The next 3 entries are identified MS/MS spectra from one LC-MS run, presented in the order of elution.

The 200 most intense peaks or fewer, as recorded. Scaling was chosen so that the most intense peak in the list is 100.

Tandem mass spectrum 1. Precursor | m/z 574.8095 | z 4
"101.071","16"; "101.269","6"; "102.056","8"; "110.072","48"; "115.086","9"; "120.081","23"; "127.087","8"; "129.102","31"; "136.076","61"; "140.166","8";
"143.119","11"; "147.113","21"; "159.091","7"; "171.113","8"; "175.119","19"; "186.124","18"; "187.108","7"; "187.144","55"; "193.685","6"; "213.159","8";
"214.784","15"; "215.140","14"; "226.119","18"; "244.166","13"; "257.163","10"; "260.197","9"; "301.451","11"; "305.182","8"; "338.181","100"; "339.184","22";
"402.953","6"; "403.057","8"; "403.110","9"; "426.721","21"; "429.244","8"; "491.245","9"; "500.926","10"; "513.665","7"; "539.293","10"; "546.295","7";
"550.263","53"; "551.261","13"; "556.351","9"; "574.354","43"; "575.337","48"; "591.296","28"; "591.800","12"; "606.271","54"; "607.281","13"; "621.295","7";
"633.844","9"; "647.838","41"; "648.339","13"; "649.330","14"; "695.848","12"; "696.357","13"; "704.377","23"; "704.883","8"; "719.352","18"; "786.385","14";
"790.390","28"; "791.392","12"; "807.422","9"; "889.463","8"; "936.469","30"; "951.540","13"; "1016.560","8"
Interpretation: GKAEAADLRPGDIIVAIN(deam)GESAK [0.98]
Formula: C98H166N28O35; Monoisotopic mass: 2295.2070 Da; Intensity explained: 30%; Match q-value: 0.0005; Order taken from the database: G1-K2, E4-D12, G19-E20, S21-A22
Ion assignments:
mz,ion
102.056,E immonium
120.081,b3-H2O^2
129.102,y1-H2O
147.113,y1
186.124,b2
257.163,b3
305.182,y3
491.245,y5
591.296,b12^2
591.800,b12^2 M+1
606.271,y6
647.838,b13^2
648.339,b13^2 M+1
704.377,b14^2
704.883,b14^2 M+1
719.352,y7
790.390,y8
791.392,y8 M+1
889.463,y9

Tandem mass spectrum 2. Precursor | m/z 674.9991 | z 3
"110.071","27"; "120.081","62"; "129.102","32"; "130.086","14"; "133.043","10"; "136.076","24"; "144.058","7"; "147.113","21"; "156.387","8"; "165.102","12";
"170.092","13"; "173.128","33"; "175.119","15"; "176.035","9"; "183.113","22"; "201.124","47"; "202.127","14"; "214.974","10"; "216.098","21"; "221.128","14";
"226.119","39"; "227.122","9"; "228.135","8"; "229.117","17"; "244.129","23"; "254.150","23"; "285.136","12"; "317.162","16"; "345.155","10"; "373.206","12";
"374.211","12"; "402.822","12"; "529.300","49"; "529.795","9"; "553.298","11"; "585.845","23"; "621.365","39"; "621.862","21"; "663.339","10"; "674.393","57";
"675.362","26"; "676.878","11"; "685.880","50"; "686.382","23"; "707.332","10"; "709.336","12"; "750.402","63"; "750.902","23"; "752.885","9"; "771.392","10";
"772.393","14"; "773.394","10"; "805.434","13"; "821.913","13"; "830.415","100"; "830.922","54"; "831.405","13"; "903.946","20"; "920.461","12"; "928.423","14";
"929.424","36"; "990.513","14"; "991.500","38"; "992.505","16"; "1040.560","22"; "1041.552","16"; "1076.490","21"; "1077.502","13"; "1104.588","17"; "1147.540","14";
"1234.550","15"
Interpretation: GGTFC(cam)EEALPLSRPAFGGR isolated at M+1 [0.90]
Formula: C88H136N26O27S; Monoisotopic mass: 2020.9789 Da; Intensity explained: 41%; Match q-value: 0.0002; Order taken from the database: G1-T3, P10-G18
Ion assignments:
mz,ion
120.081,F immonium
133.043,C(cam) immonium
175.119,y1
216.098,b3
345.155,b4-H2O
529.300,y10^2
585.845,y11^2
621.365,y12^2
621.862,y12^2 M+1
676.878,y13-H2O^2
685.880,y13^2
686.382,y13^2 M+1
750.402,y14^2
750.902,y14^2 M+1
821.913,y15-NH3^2
830.415,y15^2
830.922,y15^2 M+1
903.946,y16^2
1040.560,y10-NH3

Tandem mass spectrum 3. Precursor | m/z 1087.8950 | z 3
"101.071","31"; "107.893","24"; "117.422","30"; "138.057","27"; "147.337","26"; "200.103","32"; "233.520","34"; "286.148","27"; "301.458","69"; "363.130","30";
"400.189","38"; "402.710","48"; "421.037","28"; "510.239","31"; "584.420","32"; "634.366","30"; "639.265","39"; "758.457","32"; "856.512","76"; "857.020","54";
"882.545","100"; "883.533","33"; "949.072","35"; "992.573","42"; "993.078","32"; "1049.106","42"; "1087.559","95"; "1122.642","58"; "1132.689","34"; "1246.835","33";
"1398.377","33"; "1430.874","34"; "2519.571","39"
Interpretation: EAAQQEC(cam)EAFLSGQPVGAAALHLPVVLNNVK isolated at M+1 [0.90]
Formula: C143H230N40O45S; Monoisotopic mass: 3259.6659 Da; Intensity explained: 57%; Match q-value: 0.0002; Order taken from the database: E1-Q4, Q5-A9, G13-Q14, P15-V16, G17-L21, H22-L23, P24-K31
Ion assignments:
mz,ion
101.071,Q immonium
200.103,int(AQ)
400.189,b4
510.239,b5-H2O
639.265,b6-H2O
758.457,y15^2
856.512,y17^2
857.020,y17^2 M+1
882.545,y8
949.072,y19^2
992.573,y20^2
993.078,y20^2 M+1
1049.106,y21^2
1087.559,precursor^3
1122.642,y22^2
1132.689,y10

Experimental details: This one is from Sus scrofa domesticus. The proteins underwent trypsin digestion. These are HCD spectra acquired on Q Exactive HF.